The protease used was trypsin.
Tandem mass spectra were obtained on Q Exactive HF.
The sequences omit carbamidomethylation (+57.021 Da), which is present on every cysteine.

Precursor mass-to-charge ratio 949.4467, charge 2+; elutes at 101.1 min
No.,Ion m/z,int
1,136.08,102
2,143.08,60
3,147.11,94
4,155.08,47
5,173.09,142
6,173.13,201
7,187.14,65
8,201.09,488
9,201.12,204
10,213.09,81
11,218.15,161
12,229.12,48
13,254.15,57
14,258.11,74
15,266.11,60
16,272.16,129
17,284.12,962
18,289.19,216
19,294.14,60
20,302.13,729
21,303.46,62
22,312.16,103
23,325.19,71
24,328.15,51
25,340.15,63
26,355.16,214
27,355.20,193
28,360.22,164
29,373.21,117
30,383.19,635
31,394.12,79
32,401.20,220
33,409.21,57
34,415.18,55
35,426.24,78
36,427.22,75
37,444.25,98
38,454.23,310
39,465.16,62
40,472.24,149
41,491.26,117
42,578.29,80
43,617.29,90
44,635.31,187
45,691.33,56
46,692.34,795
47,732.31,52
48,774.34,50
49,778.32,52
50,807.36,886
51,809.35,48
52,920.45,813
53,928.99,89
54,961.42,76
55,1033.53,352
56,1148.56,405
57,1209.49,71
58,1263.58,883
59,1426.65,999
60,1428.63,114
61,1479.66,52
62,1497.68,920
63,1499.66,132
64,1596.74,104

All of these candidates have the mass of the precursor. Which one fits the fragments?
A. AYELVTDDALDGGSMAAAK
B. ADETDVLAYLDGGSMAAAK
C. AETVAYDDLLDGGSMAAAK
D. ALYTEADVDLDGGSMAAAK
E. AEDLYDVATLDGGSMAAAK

C

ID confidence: firm
Ion assignments:
  136.08 immonium Y
  143.08 int AA
  147.11 y1
  173.09 a2
  201.09 b2
  201.12 y2-NH3
  218.15 y2
  229.12 int DL
  272.16 y3-NH3
  284.12 b3-H2O
  289.19 y3
  302.13 b3
  360.22 y4
  373.21 a4
  383.19 b4-H2O
  394.12 int YDD
  401.20 b4
  454.23 b5-H2O
  465.16 int AYDD
  472.24 b5
  491.26 y5
  578.29 y6
  617.29 b6-H2O
  692.34 y8
  732.31 b7-H2O
  807.36 y9
  920.45 y10
  1033.53 y11
  1148.56 y12
  1263.58 b12
  1426.65 y14
  1479.66 y15-H2O
  1497.68 y15
  1596.74 y16